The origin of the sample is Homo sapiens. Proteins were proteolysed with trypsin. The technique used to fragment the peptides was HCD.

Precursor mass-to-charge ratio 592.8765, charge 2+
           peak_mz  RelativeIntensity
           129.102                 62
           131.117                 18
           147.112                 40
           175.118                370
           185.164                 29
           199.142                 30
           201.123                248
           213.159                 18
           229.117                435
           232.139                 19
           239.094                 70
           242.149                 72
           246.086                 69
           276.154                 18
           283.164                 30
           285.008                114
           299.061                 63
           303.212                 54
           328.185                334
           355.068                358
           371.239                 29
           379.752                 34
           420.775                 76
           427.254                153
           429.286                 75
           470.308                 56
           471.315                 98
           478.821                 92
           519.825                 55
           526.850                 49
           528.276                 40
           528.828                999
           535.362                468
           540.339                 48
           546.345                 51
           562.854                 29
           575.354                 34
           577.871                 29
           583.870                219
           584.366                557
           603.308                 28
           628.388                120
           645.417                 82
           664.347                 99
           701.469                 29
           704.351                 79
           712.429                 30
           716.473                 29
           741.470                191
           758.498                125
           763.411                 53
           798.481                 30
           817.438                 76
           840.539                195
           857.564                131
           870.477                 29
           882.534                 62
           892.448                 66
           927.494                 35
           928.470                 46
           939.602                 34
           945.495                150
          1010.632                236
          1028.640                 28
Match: DLVVLVSRRK - confident, 99%
Chemical formula: C52H97N17O14; Theoretical neutral mass: 1183.7401 Da; Source protein: Acetyl-coenzyme A thioesterase (ACOT12, Q8WYK0); Residues: 450-459; Species: Homo sapiens
Annotation: y1 147.11, y2 303.21, y4 546.35, y5 645.42, y6 758.50, y6^2 379.75, y7 857.56, y7^2 429.29, y8^2 478.82, y9^2 535.36, b2 229.12, b3 328.19, b4 427.25, b5 540.34, b8 882.53, b9^2 519.83, y1-H2O 129.10, y5-NH3 628.39, y6-NH3 741.47, y6-NH3^2 371.24, y7-NH3 840.54, y7-NH3^2 420.78, y8-NH3 939.60, y8-NH3^2 470.31, y9-NH3^2 526.85, a2 201.12, precursor-H2O^2 583.87, precursor-NH3^2 584.37, internal LV-CO 185.16, internal VV 199.14, internal LV 213.16